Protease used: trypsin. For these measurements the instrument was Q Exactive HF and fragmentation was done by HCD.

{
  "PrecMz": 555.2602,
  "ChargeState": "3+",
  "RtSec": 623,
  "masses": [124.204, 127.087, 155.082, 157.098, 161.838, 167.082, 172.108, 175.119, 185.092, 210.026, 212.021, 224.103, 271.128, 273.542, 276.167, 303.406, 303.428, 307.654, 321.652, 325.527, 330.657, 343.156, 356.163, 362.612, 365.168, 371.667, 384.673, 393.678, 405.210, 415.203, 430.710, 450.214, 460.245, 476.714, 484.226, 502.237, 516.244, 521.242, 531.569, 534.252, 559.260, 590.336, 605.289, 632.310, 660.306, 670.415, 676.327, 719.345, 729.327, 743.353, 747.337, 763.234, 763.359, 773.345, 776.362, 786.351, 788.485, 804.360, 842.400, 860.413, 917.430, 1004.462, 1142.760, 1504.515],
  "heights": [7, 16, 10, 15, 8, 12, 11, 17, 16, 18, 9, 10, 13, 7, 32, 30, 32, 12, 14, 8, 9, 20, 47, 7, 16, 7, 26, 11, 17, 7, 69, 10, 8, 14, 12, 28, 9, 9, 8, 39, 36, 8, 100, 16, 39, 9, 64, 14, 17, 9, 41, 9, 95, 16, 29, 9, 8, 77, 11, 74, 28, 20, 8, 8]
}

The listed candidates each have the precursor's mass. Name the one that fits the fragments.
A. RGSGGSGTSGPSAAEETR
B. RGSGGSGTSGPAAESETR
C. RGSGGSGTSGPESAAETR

A, RGSGGSGTSGPSAAEETR.

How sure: 0.99
Peak labels:
127.09  internal-GP-CO
155.08  internal-GP
157.10  internal-PS-CO
167.08  internal-PS-H2O
175.12  y1+
185.09  internal-PS
271.13  b7-H2O++
276.17  y2+
321.65  b8-H2O++
330.66  b8++
365.17  b9-H2O++
393.68  b10-H2O++
405.21  y3+
415.20  b5+
430.71  y8++
450.21  y9-H2O++
484.23  b6-H2O+
502.24  b6+
516.24  y4-H2O+
521.24  b13-H2O++
534.25  y4+
559.26  b7+
605.29  y5+
632.31  a8+
660.31  b8+
676.33  y6+
719.35  a9+
729.33  b9-H2O+
747.34  b9+
763.36  y7+
776.36  a10+
786.35  b10-H2O+
804.36  b10+
842.40  y8-H2O+
860.41  y8+
917.43  y9+
1004.46  y10+